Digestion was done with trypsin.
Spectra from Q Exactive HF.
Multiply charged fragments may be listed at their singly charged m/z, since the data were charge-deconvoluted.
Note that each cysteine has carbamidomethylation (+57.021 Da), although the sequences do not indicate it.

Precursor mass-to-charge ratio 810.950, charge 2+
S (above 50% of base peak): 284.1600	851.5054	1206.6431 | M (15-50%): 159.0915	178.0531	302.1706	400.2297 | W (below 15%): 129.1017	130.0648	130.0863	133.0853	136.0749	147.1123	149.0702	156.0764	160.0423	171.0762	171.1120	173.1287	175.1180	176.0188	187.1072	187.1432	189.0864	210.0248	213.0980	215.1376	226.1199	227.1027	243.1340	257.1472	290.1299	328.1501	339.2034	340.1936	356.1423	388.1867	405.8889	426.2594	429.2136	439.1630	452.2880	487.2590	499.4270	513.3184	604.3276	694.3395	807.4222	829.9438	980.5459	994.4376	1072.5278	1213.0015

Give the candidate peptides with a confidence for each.
STILPEEPQIIPQR
Match confidence: firm
Runners-up: none found

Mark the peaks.
1206.64 [y10] | 284.16 [b3-18] | 851.51 [y7] | 400.23 [y3] | 302.17 [b3] | 356.14 [int. PEE] | 227.10 [int. PE] | 175.12 [y1] | 171.08 [b2-18] | 189.09 [b2] | 339.20 [int. PQI] | 452.29 [int. PQII] | 215.14 [int. TI] | 513.32 [y4] | 980.55 [y8] | 694.34 [int. PEEPQI] | 426.26 [y7^2+] | 226.12 [int. PQ] | 187.14 [int. TI-28]

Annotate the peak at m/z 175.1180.
Ion y1 is the peak at m/z 175.1180: the last residue (R), charge 1+.

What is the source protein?
Coiled-coil domain-containing protein 54 (Ccdc54, Q9DAL3), residues 280 to 293.